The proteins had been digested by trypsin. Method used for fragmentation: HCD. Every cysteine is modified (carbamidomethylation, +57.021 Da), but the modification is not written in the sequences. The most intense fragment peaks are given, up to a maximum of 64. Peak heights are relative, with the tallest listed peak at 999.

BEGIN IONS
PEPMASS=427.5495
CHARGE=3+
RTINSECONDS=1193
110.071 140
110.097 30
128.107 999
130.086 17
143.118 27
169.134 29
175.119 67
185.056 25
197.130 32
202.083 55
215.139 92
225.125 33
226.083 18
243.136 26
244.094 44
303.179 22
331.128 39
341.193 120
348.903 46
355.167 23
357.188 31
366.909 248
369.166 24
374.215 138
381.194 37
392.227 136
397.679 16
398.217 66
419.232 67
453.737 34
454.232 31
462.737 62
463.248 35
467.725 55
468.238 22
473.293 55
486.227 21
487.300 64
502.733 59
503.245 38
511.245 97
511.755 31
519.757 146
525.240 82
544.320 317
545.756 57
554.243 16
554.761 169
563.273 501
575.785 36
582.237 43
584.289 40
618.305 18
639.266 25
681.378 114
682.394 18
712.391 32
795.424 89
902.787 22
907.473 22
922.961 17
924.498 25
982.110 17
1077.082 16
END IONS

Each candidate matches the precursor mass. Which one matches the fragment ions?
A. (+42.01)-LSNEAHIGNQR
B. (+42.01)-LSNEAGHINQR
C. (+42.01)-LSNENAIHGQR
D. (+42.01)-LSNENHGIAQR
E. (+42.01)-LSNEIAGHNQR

D, namely (+42.01)-LSNENHGIAQR. Count the b and y ions that match: 9 for A, 9 for B, 11 for C, 16 for D and 9 for E.

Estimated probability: 0.99
What each peak is: 175.119 y1, 303.179 y2, 374.215 y3, 487.300 y4, 544.320 y5, 681.378 y6, 341.193 y6++, 795.424 y7, 398.217 y7++, 462.737 y8++, 519.757 y9++, 563.273 y10++, 243.136 b2, 486.227 b4, 369.166 b6++, 397.679 b7++, 357.188 y3-NH3, 453.737 y8-H2O++, 511.245 y9-NH3++, 554.761 y10-NH3++, 225.125 b2-H2O, 128.107 a1, 215.139 a2, 202.083 int SN, 226.083 int NE-H2O, 244.094 int NE, 331.128 int SNE, 110.071 imm. H